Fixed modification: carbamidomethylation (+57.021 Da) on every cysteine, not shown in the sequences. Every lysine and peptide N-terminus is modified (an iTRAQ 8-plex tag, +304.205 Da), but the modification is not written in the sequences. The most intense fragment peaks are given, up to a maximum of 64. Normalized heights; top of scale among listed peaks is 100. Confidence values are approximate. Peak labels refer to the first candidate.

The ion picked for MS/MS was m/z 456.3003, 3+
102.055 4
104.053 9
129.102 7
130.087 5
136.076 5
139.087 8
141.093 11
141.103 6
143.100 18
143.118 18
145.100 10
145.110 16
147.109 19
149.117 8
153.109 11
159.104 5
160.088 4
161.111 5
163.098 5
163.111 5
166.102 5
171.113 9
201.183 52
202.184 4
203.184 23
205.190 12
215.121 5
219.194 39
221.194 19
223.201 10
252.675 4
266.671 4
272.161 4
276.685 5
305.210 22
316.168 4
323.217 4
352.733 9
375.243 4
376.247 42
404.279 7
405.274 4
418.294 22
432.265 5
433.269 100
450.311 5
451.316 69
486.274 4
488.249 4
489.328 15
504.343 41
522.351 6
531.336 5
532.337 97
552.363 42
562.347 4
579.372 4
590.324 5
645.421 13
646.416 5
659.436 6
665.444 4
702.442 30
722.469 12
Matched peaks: 451.316 is y1+; 552.363 is y2+; 276.685 is y2++; 665.444 is y3+; 722.469 is y4+; 376.247 is b1+; 433.269 is b2+; 532.337 is b3+; 645.421 is b4+; 702.442 is b5+; 352.733 is y4-H2O++; 405.274 is a2+; 504.343 is a3+; 143.118 is IG-CO internal; 171.113 is IG internal; 272.161 is GLT internal; 305.210 is tag ion
ID: AGVIGLTK (confident)
Modifications: only the fixed ones
Calculated monoisotopic mass: 1365.8805 Da
Mass error: -1.1 ppm
Explained intensity: 54%
Bonds covered: 7 of 7
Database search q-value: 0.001
Source protein: 3-oxoacyl-[acyl-carrier-protein] reductase (MAE_33900, B0JMC7)
Residues: 168-175
Species: Microcystis aeruginosa
Observed mass: 1365.879 Da

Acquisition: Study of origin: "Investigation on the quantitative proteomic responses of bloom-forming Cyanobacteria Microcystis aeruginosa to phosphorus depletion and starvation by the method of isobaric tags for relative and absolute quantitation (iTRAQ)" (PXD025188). Derived from Microcystis aeruginosa. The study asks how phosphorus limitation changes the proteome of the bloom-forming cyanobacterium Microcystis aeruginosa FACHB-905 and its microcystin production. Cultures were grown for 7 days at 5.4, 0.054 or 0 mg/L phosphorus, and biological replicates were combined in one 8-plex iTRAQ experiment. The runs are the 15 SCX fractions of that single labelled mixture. Sample details: strain: FACHB-905; material: cells; medium: BG-11 with varied phosphorus; time: 7 days; mixed conditions: phosphorus 5.4 mg/L (2 replicates), 0.054 mg/L (3 replicates), 0 mg/L (3 replicates); fraction: SCX fraction 7. Proteins were digested with trypsin. Measured on Q Exactive HF (HCD).